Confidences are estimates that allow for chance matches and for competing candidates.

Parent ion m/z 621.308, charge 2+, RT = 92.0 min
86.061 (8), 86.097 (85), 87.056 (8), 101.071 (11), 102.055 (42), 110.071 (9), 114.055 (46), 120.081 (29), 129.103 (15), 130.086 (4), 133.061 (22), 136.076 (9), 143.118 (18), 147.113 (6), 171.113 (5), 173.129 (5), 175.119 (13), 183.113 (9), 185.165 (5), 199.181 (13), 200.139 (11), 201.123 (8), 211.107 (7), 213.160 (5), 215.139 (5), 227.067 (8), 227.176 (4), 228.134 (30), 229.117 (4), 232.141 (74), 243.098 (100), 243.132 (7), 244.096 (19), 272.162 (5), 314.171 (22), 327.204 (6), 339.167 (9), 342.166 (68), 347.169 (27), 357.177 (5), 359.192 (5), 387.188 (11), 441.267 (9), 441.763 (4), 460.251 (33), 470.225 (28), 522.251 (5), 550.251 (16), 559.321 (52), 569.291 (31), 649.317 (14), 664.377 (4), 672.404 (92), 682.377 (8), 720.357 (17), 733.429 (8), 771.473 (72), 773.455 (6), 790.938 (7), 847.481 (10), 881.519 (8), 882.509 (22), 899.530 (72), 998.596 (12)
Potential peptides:
1. (cam)-LTDYVAFLEN: leaning, 70%
2. something else: doubtful, 30%
Identified fragments: 133.061: y1; 522.251: y4; 171.113: b1; 272.162: b2; 387.188: b3; 550.251: b4; 649.317: b5; 720.357: b6; 244.096: y2-H2O; 357.177: y3-H2O; 143.118: a1; 359.192: a3; 86.097: immonium L/I; 87.056: immonium N; 102.055: immonium E; 120.081: immonium F; 136.076: immonium Y

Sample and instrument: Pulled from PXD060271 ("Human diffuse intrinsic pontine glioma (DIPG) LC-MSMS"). The material is from Homo sapiens. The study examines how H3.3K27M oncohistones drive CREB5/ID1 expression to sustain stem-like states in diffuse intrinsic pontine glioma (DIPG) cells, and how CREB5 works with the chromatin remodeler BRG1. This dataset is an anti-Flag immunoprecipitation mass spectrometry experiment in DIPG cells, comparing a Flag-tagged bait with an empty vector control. Sample details: material: cells; extract: anti-Flag immunoprecipitation. The digest was prepared with trypsin. Instrument: Q Exactive HF, HCD.